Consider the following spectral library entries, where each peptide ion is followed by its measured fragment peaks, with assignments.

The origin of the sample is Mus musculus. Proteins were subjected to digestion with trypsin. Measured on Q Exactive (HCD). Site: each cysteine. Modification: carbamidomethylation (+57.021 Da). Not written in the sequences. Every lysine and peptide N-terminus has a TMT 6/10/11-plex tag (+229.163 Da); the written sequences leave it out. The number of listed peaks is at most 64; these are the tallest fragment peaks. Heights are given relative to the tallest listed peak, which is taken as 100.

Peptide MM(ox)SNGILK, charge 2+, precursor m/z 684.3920
101.071 → 2
110.071 → 19
120.081 → 11
136.076 → 3
155.093 → 2
166.061 → 3
173.149 → 3
175.119 → 6
175.156 → 2
176.159 → 2
186.153 → 2
188.159 → 3
207.124 → 3
212.041 → 2
230.170 → 50 = tag ion
231.112 → 2
235.119 → 7
248.180 → 25
254.113 → 2
258.481 → 2
273.212 → 2
288.200 → 2
333.215 → 7 = a1
344.248 → 2
359.028 → 5
361.210 → 11 = b1
376.275 → 22 = y1
444.247 → 4 = b2-CH4SO
467.761 → 2
473.327 → 2
475.343 → 2
479.815 → 5
489.359 → 11 = y2
508.245 → 2 = b2
571.336 → 2
602.443 → 2 = y3
608.376 → 7
615.384 → 13
630.380 → 2
631.371 → 2
643.388 → 2
643.880 → 6
645.322 → 3 = b4-CH4SO
652.393 → 100 = prec-CH4SO^2
659.464 → 6 = y4
660.114 → 2
676.879 → 4
702.343 → 7 = b5-CH4SO
773.507 → 5 = y5
787.434 → 4
815.427 → 9 = b6-CH4SO
860.540 → 5 = y6
868.506 → 2
879.424 → 2 = b6
928.511 → 6 = b7-CH4SO
943.576 → 8 = y7-CH4SO
946.523 → 2
1074.617 → 5
1129.633 → 2
1145.653 → 7
1146.654 → 14
1148.664 → 8
1149.661 → 8
1210.647 → 2
Estimated confidence: 0.95